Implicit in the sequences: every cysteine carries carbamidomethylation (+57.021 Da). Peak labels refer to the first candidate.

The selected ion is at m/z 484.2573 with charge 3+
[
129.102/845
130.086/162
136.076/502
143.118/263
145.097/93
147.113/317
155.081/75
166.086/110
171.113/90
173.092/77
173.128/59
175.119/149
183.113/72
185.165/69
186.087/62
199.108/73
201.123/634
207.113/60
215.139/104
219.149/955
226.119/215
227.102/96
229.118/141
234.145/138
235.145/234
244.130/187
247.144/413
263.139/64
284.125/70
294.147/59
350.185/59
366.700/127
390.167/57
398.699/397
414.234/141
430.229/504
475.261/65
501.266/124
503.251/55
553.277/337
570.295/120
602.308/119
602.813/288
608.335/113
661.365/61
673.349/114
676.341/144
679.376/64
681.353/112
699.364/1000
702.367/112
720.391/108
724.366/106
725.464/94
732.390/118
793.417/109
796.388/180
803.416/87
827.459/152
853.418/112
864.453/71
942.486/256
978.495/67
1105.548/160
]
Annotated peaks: 147.113 y(1) +K | 430.229 y(4) +PGE | 501.266 y(5) +A | 602.308 y(6) +T | 699.364 y(7) +P | 350.185 y(7)^2 | 827.459 y(8) +K | 414.234 y(8)^2 | 942.486 y(9) +D | 1105.548 y(10) +Y | 553.277 y(10)^2 | 602.813 y(11)^2 +V | 676.341 y(12)^2 +F | 247.144 b(2) +VF | 129.102 y(1)-18 | 130.086 y(1)-17 | 681.353 y(7)-18 | 219.149 a(2) | 145.097 internal TA-28 | 155.081 internal PG | 171.113 internal PT-28 | 173.092 internal TA | 199.108 internal PT | 226.119 internal APG | 235.145 internal VY-28 | 244.130 internal DK | 263.139 internal VY | 284.125 internal PGE | 136.076 imm(Y)
ID: VFVYDKPTAPGEK
Certainty: 0.99
Precursor error: -0.2 ppm; Matched intensity: 64%; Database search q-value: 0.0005; Residues the ladder does not order: P10-E12

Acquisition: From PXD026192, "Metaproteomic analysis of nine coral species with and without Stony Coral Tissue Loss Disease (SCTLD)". The protease here was trypsin. Acquisition instrument: Orbitrap Fusion Lumos.